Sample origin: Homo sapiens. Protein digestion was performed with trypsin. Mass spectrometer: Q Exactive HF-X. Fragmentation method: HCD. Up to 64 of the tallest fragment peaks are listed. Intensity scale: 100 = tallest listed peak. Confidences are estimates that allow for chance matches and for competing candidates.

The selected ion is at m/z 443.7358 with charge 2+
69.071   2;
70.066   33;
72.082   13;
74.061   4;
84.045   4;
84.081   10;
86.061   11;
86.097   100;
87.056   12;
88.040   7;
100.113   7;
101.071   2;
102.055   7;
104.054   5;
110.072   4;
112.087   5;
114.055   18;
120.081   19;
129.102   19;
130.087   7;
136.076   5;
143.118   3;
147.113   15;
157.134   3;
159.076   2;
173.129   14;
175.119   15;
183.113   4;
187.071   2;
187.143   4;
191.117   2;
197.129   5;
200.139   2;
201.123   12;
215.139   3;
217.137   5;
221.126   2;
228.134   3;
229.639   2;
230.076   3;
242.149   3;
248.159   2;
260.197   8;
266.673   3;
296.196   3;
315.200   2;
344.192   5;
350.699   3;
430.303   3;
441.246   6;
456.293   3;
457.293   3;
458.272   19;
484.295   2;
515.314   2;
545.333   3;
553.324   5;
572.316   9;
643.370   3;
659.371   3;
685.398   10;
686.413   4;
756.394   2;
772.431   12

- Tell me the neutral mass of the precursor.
  That works out to 885.457 Da: (m/z − 1.00728) × 2.

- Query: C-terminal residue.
  K, that is, lysine.

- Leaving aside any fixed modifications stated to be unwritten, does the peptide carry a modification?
  Yes. On the peptide: acetylation on the N-terminus.

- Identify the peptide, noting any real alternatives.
  1. (ac)-ANNDAVLK: near certain

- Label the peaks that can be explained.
  - y1, 147.113
- y2, 260.197
- y4, 430.303
- y5, 545.333
- y6, 659.371
- b1, 114.055
- y1-H2O, 129.102
- y1-NH3, 130.087
- y7-NH3, 756.394
- a1, 86.061
- imm V, 72.082
- imm K-NH3, 84.081
- imm L/I, 86.097
- imm N, 87.056
- imm D, 88.040